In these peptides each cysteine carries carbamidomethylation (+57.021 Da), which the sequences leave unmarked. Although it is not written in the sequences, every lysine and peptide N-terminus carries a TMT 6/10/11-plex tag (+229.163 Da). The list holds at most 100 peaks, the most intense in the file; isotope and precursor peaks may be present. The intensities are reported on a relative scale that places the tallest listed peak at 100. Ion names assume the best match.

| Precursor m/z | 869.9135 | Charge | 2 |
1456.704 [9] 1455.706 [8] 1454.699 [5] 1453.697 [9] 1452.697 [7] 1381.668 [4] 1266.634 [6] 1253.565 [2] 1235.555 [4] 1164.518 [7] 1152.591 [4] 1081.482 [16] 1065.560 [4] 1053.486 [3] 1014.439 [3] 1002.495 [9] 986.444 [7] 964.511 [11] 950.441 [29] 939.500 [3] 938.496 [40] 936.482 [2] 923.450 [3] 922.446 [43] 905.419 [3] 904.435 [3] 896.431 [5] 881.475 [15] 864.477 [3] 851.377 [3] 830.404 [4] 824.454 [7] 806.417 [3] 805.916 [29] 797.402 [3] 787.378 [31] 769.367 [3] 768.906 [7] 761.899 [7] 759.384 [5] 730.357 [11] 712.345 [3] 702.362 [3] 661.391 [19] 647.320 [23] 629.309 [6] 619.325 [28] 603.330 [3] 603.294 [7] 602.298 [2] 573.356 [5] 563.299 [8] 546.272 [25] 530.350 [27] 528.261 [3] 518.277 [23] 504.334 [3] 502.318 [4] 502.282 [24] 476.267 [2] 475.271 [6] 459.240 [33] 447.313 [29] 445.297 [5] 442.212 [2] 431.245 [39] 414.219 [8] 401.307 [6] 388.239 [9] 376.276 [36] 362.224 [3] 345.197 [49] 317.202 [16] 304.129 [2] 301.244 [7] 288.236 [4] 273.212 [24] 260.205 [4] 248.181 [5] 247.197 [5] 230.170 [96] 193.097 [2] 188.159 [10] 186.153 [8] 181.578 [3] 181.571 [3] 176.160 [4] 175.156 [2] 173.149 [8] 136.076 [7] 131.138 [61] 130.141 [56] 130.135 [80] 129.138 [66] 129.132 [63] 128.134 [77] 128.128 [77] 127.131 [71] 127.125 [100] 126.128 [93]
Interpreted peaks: 376.276 y1+ +K | 447.313 y2+ +A | 345.197 b1+ +D | 459.240 b2+ +N | 546.272 b3+ +S | 647.320 b4+ +T | 851.377 b6+ +M(ox)G | 1014.439 b7+ +Y | 661.391 y4-CH4SO+ | 824.454 y5-CH4SO+ | 881.475 y6-CH4SO+ | 442.212 b2-NH3+ | 528.261 b3-H2O+ | 629.309 b4-H2O+ | 730.357 b5-CH4SO+ | 787.378 b6-CH4SO+ | 950.441 b7-CH4SO+ | 317.202 a1+ | 431.245 a2+ | 518.277 a3+ | 619.325 a4+ | 986.444 a7+ | 136.076 Y immonium | 230.170 cleaved tag | 126.128 reporter | 127.125 reporter | 127.131 reporter | 128.128 reporter | 128.134 reporter | 129.132 reporter | 129.138 reporter | 130.135 reporter | 130.141 reporter | 131.138 reporter
Peptide call: DNSTM(ox)GYM(ox)MAK
Est. probability: 60%
Could also be: DNSTM(ox)GYMM(ox)AK (35%)
Protein: Heat shock protein HSP 90-beta (Hsp90ab1, P11499); Protein positions: 613-623; Species: Mus musculus

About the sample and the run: organism=Mus musculus. Recorded for this sample: strain: C57BL/6J background; material: hippocampus; time: postnatal day 20; extract: total proteome (phospho-enrichment flow-through), high-pH reversed-phase fraction; tmt mix: 5 control and 5 Ndr1/2 double knockout hippocampi; fraction: high-pH fraction 4. Digestion of the proteins employed trypsin. The peptide ions were fragmented by HCD; the mass spectrometer was Orbitrap Eclipse.